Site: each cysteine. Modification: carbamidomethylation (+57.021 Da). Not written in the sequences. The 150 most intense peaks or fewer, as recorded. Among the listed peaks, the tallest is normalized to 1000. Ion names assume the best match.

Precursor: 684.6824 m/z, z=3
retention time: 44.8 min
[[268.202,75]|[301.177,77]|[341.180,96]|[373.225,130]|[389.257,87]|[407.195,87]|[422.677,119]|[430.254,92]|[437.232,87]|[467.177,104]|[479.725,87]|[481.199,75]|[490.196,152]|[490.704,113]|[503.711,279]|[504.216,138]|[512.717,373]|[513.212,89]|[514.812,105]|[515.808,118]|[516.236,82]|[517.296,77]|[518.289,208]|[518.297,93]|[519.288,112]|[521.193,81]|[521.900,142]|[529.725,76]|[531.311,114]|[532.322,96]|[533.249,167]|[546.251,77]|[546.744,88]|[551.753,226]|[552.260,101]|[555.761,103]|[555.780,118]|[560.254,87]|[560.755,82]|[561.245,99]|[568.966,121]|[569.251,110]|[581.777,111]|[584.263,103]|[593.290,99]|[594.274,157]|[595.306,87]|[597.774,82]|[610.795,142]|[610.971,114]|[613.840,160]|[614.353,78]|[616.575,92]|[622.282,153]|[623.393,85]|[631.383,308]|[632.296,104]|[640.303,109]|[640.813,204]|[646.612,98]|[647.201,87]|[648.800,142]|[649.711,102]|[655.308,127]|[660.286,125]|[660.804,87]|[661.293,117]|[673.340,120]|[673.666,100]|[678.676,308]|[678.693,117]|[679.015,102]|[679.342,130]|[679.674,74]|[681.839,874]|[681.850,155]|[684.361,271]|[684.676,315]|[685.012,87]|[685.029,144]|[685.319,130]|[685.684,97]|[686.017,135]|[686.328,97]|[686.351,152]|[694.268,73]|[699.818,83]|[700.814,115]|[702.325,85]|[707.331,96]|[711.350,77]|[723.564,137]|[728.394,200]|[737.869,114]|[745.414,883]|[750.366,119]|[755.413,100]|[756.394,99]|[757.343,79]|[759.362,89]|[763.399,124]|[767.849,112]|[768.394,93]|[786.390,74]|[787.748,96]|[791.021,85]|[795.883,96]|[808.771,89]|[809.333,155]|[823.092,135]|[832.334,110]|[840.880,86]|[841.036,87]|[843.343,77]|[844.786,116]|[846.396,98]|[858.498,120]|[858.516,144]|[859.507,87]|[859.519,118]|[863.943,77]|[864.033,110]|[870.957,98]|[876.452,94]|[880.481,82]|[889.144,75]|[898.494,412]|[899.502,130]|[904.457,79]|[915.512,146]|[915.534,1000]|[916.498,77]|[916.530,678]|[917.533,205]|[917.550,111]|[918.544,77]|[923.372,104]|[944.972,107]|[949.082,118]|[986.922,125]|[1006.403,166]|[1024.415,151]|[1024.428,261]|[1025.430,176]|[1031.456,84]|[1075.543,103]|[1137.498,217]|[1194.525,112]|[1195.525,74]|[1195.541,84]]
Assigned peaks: 389.257 [y3], 407.195 [b3], 503.711 [b9-H2O²⁺], 504.216 [b9-H2O²⁺ iso1], 512.717 [b9²⁺], 514.812 [y9²⁺], 518.297 [y4], 560.254 [b10-H2O²⁺], 560.755 [b10-H2O²⁺ iso1], 569.251 [b10²⁺], 597.774 [b11²⁺], 613.840 [y11-NH3²⁺], 614.353 [y5-NH3], 631.383 [y5], 678.676 [prec-H2O³⁺], 679.015 [prec-H2O³⁺ iso1], 702.325 [b13-H2O²⁺], 728.394 [y6-NH3], 745.414 [y6], 759.362 [b14-NH3²⁺], 809.333 [b7], 858.498 [y7], 859.507 [y7 iso1], 898.494 [y8-NH3], 899.502 [y8-NH3 iso1], 915.534 [y8], 916.530 [y8 iso1], 917.533 [y8 iso2], 918.544 [y8 iso3], 923.372 [b8], 944.972 [y17²⁺], 1006.403 [b9-H2O], 1024.428 [b9], 1025.430 [b9 iso1], 1137.498 [b10], 1194.525 [b11], 1195.525 [b11 iso1]
Peptide: YKDESGENTLGLNLETIR (confidence 0.99)
Chemical formula: C87H142N24O33; Matched intensity: 37%; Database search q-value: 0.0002; Protein: pyruvate synthase (NEF87_002419, A0ABY6HRJ8); Organism: Candidatus Lokiarchaeum; Observed mass: 2051.025 Da; Order not fixed by the main ion series: K2-D3, E4-E7, T16-R18

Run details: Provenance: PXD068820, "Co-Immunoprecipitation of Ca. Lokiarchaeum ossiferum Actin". This sample is of Candidatus Lokiarchaeum ossiferum origin. Conditions of this sample: material: formaldehyde-crosslinked cell lysate; treatment: IgG beads (control); extract: immunoprecipitation, on-bead digest. The proteins underwent trypsin digestion. Run on timsTOF HT.